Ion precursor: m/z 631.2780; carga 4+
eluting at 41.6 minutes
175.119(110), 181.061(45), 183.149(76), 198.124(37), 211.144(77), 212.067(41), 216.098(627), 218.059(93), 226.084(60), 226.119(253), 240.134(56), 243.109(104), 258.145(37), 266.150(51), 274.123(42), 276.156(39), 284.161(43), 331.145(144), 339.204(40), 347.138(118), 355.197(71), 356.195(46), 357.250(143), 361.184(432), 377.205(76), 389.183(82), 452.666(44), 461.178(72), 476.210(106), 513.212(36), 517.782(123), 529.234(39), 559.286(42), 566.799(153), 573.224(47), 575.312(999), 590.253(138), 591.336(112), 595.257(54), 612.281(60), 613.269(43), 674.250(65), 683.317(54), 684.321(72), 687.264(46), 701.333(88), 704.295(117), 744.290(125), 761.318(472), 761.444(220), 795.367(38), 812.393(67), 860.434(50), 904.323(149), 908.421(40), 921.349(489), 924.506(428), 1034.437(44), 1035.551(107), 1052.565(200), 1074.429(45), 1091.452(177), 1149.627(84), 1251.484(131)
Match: TNMPSVASQNQLC(+57.02)GLC(+57.02)GNNDGER
Confidence: very high
Close rivals: none found
Mods: carbamidomethylation on C13 and carbamidomethylation on C16
Calculated monoisotopic mass: 2521.0744 Da
Precursor error: +3.4 ppm
Share of listed intensity explained: 54%
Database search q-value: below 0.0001
Measured neutral mass: 2521.083 Da
Peak annotations: y(1) = 175.119; y(3) = 361.184; y(4) = 476.210; y(5) = 590.253; y(6) = 704.295; y(7) = 761.318; y(8) = 921.349; y(8)++ = 461.178; y(9) = 1034.437; y(10) = 1091.452; y(11) = 1251.484; b(2) = 216.098; b(3) = 347.138; b(7) = 701.333; y(5)-NH3 = 573.224; y(6)-NH3 = 687.264; y(7)-NH3 = 744.290; y(8)-NH3 = 904.323; y(8)-NH3++ = 452.666; y(10)-NH3 = 1074.429; b(5)-H2O = 513.212; b(6)-H2O = 612.281; b(6)-NH3 = 613.269; b(7)-H2O = 683.317; int. C(+57.02)G = 218.059; int. SVA-H2O = 240.134; int. QN = 243.109; int. SVA = 258.145; int. PSV-H2O = 266.150; int. LC(+57.02) = 274.123; int. PSV = 284.161; int. LC(+57.02)G = 331.145; int. PSVA = 355.197; int. NQL = 356.195
Likely co-fragmented peptide: IPQYGITLTEK/2 at m/z 631.85, with b(2) = 211.144; y(2) = 276.156; b(3) = 339.204; y(3) = 377.205; b(5) = 559.286; y(5) = 591.336; y(7) = 761.444; y(8) = 924.506; y(9) = 1052.565

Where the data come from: Proteins were cut into peptides with trypsin. The spectra were recorded with HCD fragmentation.